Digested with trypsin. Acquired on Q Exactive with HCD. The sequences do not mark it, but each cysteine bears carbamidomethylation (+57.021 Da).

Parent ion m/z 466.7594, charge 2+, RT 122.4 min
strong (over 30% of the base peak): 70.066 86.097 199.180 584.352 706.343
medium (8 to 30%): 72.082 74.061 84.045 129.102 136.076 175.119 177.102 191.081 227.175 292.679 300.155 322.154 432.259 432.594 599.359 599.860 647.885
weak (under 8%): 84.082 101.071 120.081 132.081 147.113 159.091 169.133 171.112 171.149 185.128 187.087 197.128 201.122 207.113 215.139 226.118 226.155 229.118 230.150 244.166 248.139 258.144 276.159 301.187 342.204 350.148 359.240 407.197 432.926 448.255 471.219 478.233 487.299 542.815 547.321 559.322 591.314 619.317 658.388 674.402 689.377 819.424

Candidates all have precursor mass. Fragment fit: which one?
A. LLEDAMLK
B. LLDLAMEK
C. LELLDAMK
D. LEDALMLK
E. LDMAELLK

Answer: B

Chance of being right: 99%
Annotated peaks: 147.113 = y1 | 276.159 = y2 | 407.197 = y3 | 478.233 = y4 | 591.314 = y5 | 706.343 = y6 | 819.424 = y7 | 227.175 = b2 | 342.204 = b3 | 129.102 = y1-H2O | 258.144 = y2-H2O | 199.180 = a2 | 300.155 = int. DLA | 84.045 = imm E-H2O | 84.082 = imm K-NH3 | 86.097 = imm L/I